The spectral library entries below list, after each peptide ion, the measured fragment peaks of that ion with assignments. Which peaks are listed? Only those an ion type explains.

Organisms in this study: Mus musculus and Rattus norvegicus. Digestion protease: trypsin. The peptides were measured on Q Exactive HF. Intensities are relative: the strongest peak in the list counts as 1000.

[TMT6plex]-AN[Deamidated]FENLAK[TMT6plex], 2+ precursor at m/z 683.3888
230.169 : 1000 = cleaved tag, 416.231 : 896 = b_2, 376.273 : 366 = y_1, 950.544 : 242 = y_6, 301.206 : 200 = b_1, 273.211 : 167 = a_1, 990.503 : 155 = b_7, 692.341 : 149 = b_4
120.080 : 133 = imm F, 919.466 : 132 = b_6, 447.310 : 129 = y_2, 674.878 : 128 = precursor-NH3++, 806.384 : 125 = b_5, 674.384 : 125 = precursor-H2O++, 674.436 : 112 = y_4, 535.305 : 101 = a_3
560.393 : 85 = y_3, 1065.578 : 79 = y_7, 891.473 : 79 = a_6, 563.299 : 40 = b_3, 664.349 : 36 = a_4, 803.473 : 36 = y_5, 277.117 : 30 = int(FE)
Estimated confidence: 0.99